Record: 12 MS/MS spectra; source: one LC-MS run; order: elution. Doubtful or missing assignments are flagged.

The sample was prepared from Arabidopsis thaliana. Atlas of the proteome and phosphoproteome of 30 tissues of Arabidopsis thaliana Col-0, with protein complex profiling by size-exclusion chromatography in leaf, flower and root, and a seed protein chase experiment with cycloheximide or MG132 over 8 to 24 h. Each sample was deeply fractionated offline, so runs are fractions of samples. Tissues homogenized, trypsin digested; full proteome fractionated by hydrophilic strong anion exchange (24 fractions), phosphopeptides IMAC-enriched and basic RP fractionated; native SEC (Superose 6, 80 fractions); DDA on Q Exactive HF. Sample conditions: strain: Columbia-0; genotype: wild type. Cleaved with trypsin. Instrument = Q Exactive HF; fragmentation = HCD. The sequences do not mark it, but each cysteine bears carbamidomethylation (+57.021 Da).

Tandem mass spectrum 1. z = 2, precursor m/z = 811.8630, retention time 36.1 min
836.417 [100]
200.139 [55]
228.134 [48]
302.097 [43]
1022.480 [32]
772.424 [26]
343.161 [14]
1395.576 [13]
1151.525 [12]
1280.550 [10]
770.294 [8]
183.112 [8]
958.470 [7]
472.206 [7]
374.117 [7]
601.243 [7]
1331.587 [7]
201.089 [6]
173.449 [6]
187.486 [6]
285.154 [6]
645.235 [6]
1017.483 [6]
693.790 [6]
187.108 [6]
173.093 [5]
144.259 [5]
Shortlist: {"NLDEEGEPTTSGM[Oxidation]VK": "high, 90%"}
Interpreted peaks: 836.42 y8 | 1022.48 y10 +GE | 1151.53 y11 +E | 1280.55 y12 +E | 1395.58 y13 +D | 228.13 b2 +NL | 343.16 b3 +D | 472.21 b4 +E | 601.24 b5 +E | 772.42 y8-CH4SO | 1331.59 y13-CH4SO | 770.29 b7-NH3 | 200.14 a2 | 374.12 int DEE

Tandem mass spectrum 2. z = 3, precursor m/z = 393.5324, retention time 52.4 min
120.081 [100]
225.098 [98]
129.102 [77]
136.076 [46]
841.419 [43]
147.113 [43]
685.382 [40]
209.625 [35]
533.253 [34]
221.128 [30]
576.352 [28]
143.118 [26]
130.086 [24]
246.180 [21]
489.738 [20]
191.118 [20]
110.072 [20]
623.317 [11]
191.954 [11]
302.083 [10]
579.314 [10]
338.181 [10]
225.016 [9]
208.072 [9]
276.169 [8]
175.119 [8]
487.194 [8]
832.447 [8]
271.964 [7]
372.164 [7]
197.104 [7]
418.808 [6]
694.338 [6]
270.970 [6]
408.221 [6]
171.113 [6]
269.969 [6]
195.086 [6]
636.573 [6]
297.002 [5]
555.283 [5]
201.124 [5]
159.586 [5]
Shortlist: {"ISHFDGEFVK": "very high, 99%"}
Interpreted peaks: 147.11 y1 +K | 246.18 y2 +V | 579.31 y5 +GEF | 694.34 y6 +D | 841.42 y7 +F | 489.74 y8++ +H | 533.25 y9++ +S | 201.12 b2 +IS | 338.18 b3 +H | 129.10 y1-H2O | 130.09 y1-NH3 | 372.16 int SHF | 487.19 int SHFD | 110.07 imm. H | 120.08 imm. F

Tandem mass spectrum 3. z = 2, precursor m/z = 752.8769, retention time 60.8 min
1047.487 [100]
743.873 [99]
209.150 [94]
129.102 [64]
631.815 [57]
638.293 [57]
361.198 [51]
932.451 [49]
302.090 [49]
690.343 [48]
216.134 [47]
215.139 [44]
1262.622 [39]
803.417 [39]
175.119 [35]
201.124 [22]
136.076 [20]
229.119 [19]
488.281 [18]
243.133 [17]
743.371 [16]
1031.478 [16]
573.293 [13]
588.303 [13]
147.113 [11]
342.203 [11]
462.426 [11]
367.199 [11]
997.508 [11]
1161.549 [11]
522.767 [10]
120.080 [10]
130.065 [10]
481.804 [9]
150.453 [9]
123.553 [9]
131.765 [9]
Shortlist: {"EISKDEISDALER": "very high, 99%"}
Interpreted peaks: 175.12 y1 +R | 488.28 y4 +ALE | 690.34 y6 +SD | 803.42 y7 +I | 932.45 y8 +E | 1047.49 y9 +D | 588.30 y10++ +K | 1262.62 y11 +S | 631.82 y11++ | 243.13 b2 +EI | 573.29 b5 +SKD | 215.14 a2 | 743.87 precursor-H2O++ | 201.12 int IS | 216.13 int SK

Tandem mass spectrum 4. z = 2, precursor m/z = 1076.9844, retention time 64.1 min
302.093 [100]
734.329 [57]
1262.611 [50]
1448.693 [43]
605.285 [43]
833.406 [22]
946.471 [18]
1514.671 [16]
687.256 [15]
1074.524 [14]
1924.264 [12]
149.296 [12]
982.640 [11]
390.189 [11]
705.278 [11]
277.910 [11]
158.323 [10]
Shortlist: {"ESSTGDGAWSTQLVESQNEK": "high, 90%"}
Interpreted peaks: 390.19 y3 +NEK | 605.29 y5 +SQ | 734.33 y6 +E | 833.41 y7 +V | 946.47 y8 +L | 1074.52 y9 +Q | 1262.61 y11 +ST | 1448.69 y12 +W | 705.28 b8 | 687.26 b8-H2O

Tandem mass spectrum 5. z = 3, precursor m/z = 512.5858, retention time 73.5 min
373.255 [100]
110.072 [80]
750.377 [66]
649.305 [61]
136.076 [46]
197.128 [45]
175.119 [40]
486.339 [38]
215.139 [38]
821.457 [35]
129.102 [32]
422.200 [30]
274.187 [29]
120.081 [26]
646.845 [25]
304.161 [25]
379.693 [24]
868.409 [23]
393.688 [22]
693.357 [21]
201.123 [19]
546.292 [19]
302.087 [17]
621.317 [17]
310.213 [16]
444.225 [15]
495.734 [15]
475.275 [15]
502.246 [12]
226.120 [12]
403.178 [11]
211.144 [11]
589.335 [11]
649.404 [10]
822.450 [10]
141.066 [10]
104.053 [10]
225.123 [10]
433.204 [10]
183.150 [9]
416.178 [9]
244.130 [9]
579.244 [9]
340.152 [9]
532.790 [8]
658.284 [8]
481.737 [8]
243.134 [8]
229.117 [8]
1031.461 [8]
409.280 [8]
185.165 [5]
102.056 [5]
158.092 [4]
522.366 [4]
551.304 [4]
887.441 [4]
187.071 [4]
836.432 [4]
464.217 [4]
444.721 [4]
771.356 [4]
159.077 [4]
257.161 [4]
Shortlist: {"MRDVFHGFLEER": "very high, 99%"}
Interpreted peaks: 175.12 y1 +R | 304.16 y2 +E | 433.20 y3 +E | 546.29 y4 +L | 693.36 y5 +F | 750.38 y6 +G | 887.44 y7 +H | 444.23 y7++ | 403.18 b3 +MRD | 502.25 b4 +V | 649.31 b5 +F | 393.69 b6++ +H | 422.20 b7++ +G | 495.73 b8++ +F | 158.09 y1-NH3 | 416.18 y3-NH3 | 621.32 a5 | 102.06 imm. E | 104.05 imm. M | 110.07 imm. H | 120.08 imm. F
Likely interfering peptide: ELDLDKGDYIVVR (3+), giving 243.13 b2 | 274.19 y2 | 373.26 y3 | 486.34 y4 | 649.40 y5 | 821.46 y7

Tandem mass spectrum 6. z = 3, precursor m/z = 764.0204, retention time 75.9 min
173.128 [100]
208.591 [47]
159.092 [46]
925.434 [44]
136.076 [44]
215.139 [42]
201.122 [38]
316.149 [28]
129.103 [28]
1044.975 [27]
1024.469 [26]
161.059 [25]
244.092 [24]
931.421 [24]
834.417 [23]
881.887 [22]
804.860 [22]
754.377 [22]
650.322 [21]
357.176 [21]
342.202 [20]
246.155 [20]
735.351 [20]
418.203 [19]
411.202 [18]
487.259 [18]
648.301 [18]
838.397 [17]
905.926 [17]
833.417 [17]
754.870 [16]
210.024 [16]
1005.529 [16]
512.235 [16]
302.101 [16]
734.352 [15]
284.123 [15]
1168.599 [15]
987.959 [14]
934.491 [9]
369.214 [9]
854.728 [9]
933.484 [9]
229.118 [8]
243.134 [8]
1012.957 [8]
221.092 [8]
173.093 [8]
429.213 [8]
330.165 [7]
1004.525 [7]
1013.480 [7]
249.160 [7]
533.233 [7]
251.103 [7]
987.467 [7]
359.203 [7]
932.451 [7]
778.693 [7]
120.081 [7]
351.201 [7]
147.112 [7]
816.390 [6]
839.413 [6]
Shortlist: {"ELWVDCDKGYVSSTYQSPR": "high, 90%"}
Interpreted peaks: 359.20 y3 +SPR | 487.26 y4 +Q | 650.32 y5 +Y | 838.40 y7 +ST | 925.43 y8 +S | 881.89 y15++ | 931.42 y16++ +V | 1024.47 y17++ +W | 243.13 b2 +EL | 429.21 b3 +W | 734.35 y6-NH3 | 735.35 y13-H2O++ | 411.20 b3-H2O | 215.14 a2 | 136.08 imm. Y | 159.09 imm. W

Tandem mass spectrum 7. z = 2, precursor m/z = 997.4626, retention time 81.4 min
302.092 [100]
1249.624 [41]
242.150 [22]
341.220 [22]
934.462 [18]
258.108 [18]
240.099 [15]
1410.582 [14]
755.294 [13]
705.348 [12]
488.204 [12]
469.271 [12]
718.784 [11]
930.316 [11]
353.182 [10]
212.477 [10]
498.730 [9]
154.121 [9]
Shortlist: {"EQLGSDDPAFTQAADAMVK": "low, 60%"}
Interpreted peaks: 705.35 y7 | 934.46 y9 +TQ | 1249.62 y12 +PAF | 258.11 b2 +EQ | 240.10 b2-H2O | 353.18 b3-H2O

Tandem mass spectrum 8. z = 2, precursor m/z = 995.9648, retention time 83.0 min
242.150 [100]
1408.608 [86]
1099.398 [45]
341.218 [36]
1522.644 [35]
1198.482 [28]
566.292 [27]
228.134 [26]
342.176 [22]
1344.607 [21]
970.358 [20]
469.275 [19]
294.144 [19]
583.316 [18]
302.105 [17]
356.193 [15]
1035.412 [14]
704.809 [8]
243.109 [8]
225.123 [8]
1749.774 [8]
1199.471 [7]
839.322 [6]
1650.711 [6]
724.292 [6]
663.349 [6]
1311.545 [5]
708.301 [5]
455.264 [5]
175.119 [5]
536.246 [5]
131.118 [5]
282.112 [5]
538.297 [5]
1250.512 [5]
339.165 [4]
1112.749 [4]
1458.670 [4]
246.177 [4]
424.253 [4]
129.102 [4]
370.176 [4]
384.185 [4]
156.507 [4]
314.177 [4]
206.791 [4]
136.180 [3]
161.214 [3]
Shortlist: {"IQVQNPIVEMDGDEM[Oxidation]TR": "moderate, 65%", "IQVQNPIVEM[Oxidation]DGDEMTR": "very low, 35%"}
Interpreted peaks, assuming the first: 175.12 y1 +R | 724.29 y6 | 839.32 y7 +D | 970.36 y8 +M | 1099.40 y9 +E | 1198.48 y10 +V | 1311.55 y11 +I | 1408.61 y12 +P | 704.81 y12++ | 1522.64 y13 +N | 1650.71 y14 +Q | 1749.77 y15 +V | 242.15 b2 +IQ | 341.22 b3 +V | 469.28 b4 +Q | 583.32 b5 +N | 1344.61 y12-CH4SO | 225.12 b2-NH3 | 566.29 b5-NH3 | 663.35 b6-NH3 | 228.13 int QV | 243.11 int QN | 342.18 int VQN | 356.19 int QVQ | 424.25 int NPIV

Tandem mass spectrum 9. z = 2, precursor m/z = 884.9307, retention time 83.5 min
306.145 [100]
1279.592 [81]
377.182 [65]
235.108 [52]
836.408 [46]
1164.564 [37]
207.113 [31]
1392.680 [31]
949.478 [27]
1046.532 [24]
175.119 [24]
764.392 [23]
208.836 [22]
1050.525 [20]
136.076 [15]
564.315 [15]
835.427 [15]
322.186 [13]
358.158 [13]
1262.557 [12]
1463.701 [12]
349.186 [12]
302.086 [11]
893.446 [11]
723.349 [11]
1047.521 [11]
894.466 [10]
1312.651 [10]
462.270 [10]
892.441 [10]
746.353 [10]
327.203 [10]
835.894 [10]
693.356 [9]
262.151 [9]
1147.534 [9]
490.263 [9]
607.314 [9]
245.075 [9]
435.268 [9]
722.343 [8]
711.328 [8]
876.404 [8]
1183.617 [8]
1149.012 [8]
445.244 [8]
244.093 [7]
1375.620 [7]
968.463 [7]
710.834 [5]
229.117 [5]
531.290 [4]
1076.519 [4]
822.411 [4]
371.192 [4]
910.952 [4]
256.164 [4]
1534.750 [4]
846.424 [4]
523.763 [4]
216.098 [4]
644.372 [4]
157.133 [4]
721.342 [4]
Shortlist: {"AYAAIDNTNAAEEIFR": "very high, 99%"}
Interpreted peaks: 175.12 y1 +R | 322.19 y2 +F | 435.27 y3 +I | 564.32 y4 +E | 693.36 y5 +E | 764.39 y6 +A | 835.43 y7 +A | 949.48 y8 +N | 1050.53 y9 +T | 1164.56 y10 +N | 1279.59 y11 +D | 1392.68 y12 +I | 1463.70 y13 +A | 1534.75 y14 +A | 235.11 b2 +AY | 306.15 b3 +A | 377.18 b4 +A | 490.26 b5 +I | 1147.53 y10-NH3 | 1262.56 y11-NH3 | 723.35 y13-H2O++ | 207.11 a2 | 349.19 a4 | 462.27 a5 | 876.40 precursor-NH3++ | 216.10 int NT | 229.12 int ID | 256.16 int AAI | 371.19 int AAID | 136.08 imm. Y

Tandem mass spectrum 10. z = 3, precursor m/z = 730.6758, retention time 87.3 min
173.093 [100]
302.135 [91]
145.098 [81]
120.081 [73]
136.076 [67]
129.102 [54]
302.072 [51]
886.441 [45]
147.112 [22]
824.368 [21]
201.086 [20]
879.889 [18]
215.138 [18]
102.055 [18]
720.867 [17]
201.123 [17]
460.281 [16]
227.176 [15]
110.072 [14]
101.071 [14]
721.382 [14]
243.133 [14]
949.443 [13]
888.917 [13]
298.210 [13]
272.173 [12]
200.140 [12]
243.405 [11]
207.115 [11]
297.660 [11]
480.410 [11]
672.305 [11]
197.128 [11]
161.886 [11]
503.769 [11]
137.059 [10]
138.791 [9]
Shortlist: {"TAELQDNAENFASMAHELAK": "high, 90%"}
Interpreted peaks: 147.11 y1 +K | 460.28 y4 +ELA | 886.44 y8 | 824.37 y15++ | 173.09 b2 +TA | 302.14 b3 +E | 129.10 y1-H2O | 200.14 y2-H2O | 201.12 y2-NH3 | 879.89 y16-NH3++ | 145.10 a2 | 201.09 int AE | 215.14 int EL-CO | 243.13 int EL | 101.07 imm. Q | 102.06 imm. E | 110.07 imm. H | 120.08 imm. F

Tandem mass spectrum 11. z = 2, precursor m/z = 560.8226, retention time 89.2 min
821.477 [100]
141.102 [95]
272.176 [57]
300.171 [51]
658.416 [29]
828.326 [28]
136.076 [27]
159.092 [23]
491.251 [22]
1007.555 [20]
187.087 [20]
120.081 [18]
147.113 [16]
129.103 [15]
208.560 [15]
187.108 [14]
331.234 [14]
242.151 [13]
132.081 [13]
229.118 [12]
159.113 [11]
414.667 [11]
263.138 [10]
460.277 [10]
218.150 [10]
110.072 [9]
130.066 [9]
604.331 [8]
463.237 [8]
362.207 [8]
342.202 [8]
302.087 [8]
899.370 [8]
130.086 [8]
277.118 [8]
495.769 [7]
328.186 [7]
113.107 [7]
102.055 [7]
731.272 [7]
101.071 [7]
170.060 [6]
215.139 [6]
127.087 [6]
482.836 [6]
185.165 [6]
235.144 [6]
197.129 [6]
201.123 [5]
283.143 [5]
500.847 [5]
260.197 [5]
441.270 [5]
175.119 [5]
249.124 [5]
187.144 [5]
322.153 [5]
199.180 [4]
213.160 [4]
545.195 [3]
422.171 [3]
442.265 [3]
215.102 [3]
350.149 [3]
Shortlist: {"IWYVVEIAK": "very high, 99%"}
Interpreted peaks: 147.11 y1 +K | 218.15 y2 +A | 331.23 y3 +I | 460.28 y4 +E | 658.42 y6 +VV | 821.48 y7 +Y | 1007.56 y8 +W | 300.17 b2 +IW | 463.24 b3 +Y | 129.10 y1-H2O | 130.09 y1-NH3 | 201.12 y2-NH3 | 442.27 y4-H2O | 495.77 y8-NH3++ | 272.18 a2 | 229.12 int VE | 235.14 int YV-CO | 263.14 int YV | 322.15 int WY-CO | 328.19 int VVE | 342.20 int VEI | 350.15 int WY | 362.21 int YVV | 441.27 int VVEI | 491.25 int YVVE | 102.06 imm. E | 136.08 imm. Y | 159.09 imm. W

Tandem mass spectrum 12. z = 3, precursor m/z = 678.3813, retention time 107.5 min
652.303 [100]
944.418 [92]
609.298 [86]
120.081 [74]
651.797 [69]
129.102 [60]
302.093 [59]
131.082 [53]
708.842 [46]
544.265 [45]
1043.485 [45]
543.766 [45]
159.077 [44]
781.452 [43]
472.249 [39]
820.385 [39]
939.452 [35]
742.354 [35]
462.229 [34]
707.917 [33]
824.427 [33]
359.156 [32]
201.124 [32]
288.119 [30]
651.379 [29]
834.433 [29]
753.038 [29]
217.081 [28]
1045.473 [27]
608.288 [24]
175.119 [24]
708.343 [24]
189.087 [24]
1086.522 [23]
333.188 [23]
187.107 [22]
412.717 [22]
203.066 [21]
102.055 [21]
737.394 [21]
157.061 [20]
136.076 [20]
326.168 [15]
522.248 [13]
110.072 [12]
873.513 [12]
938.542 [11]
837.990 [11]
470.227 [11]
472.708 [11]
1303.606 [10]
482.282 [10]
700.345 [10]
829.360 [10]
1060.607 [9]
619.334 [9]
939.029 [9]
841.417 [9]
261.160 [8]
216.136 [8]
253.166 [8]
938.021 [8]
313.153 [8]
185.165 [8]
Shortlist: {"SAEALFLLQLLSQHHVAR": "very high, 99%"}
Interpreted peaks: 175.12 y1 +R | 482.28 y4 +HVA | 619.33 y5 +H | 834.43 y7 +SQ | 1060.61 y9 +LL | 651.38 y11++ +LQ | 707.92 y12++ +L | 781.45 y13++ +F | 837.99 y14++ +L | 873.51 y15++ +A | 938.02 y16++ +E | 159.08 b2 +SA | 288.12 b3 +E | 359.16 b4 +A | 131.08 a2 | 102.06 imm. E | 110.07 imm. H | 120.08 imm. F